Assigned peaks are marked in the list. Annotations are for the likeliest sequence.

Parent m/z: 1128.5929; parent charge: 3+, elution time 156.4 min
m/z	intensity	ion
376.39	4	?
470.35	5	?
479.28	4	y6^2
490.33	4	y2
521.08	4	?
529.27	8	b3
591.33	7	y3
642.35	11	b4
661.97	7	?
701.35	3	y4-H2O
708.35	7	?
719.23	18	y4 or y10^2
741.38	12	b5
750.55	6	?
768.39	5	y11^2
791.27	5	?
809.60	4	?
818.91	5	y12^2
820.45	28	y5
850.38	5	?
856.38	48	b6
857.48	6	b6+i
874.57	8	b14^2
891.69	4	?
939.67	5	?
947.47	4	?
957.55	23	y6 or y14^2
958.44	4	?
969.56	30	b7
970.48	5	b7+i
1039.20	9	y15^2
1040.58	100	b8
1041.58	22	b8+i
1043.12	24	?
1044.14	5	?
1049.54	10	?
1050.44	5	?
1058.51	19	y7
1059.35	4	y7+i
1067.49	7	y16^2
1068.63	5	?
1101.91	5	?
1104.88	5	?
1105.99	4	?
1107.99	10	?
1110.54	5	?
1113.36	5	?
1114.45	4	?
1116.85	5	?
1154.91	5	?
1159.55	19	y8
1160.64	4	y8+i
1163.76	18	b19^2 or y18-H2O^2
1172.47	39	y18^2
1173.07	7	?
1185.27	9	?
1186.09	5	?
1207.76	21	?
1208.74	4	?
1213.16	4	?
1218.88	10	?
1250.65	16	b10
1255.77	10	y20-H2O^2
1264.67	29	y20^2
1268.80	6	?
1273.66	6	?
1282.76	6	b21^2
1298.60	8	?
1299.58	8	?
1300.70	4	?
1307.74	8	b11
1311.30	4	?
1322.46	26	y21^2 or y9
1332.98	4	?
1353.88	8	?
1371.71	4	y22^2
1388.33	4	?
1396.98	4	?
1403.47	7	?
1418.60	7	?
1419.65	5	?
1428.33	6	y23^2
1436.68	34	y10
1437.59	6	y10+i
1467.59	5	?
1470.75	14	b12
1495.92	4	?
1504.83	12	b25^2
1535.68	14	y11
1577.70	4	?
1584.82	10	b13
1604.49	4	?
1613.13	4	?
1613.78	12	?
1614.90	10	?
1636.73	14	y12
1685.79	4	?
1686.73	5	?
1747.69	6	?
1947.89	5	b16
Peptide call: [+229.1629]-GNQLVDLAPLGYNYTVNYTTHTQTNK[+229.1629], 99%
Calculated monoisotopic mass: 3382.7563 Da | Mass error: +0.2 ppm | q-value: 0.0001 | Source protein: Probable E3 ubiquitin-protein ligase DTX2 (DTX2, Q86UW9) | Location: 139-164 | Protein's organism: Homo sapiens

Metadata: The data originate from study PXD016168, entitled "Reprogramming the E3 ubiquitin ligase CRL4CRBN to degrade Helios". Biological source: Homo sapiens. Conditions of this sample: run type: fraction series; strain: Jurkat; material: cells; health: T-cell acute lymphoblastic leukemia cell line; time: 4 hours; tmt channels: vehicle (DMSO) x3, ALV1 1 µM, ALV2 1 µM; fraction: 6. Enzymatic digestion was performed using trypsin. Recorded with CID fragmentation (instrument: Orbitrap Fusion Lumos). Fragments were measured at unit resolution, so match them within 0.5 m/z.